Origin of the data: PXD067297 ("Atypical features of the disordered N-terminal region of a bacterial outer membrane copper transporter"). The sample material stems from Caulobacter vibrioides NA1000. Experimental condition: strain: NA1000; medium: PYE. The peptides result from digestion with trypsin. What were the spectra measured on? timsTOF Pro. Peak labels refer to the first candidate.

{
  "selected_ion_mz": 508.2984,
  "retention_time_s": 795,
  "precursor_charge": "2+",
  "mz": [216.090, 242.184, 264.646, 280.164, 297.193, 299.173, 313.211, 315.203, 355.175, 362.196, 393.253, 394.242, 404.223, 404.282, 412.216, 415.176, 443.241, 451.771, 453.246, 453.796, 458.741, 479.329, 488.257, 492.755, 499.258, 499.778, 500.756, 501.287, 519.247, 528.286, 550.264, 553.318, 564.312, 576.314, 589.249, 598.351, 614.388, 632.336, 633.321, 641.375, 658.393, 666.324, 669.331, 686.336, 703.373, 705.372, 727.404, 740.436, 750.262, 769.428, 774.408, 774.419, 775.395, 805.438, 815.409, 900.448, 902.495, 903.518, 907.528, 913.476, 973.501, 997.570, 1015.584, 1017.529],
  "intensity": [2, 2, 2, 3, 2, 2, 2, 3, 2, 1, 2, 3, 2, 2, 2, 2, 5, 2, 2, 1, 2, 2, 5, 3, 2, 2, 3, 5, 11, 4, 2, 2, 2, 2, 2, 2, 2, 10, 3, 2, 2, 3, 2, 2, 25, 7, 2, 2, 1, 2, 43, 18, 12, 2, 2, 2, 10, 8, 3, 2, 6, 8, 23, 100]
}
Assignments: y3 +QTR at 404.223, y4 +D at 519.247, y5 +I at 632.336, y6 +A at 703.373, y7 +A at 774.408, y8 +K at 902.495, b2 +LK at 242.184, b7 at 740.436, y6-17 at 686.336, y8-17^2 at 443.241, b5-18 at 479.329, p-17^2 at 499.778, p at 1015.584
Ranking:
1) LKAAIDQTR (prob. 0.99)
PTMs: none; Calculated mass: 1014.5822 Da; Precursor mass error: +0.1 ppm; Intensity explained: 35%; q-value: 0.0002; Order not shown by the fragments: T8-R9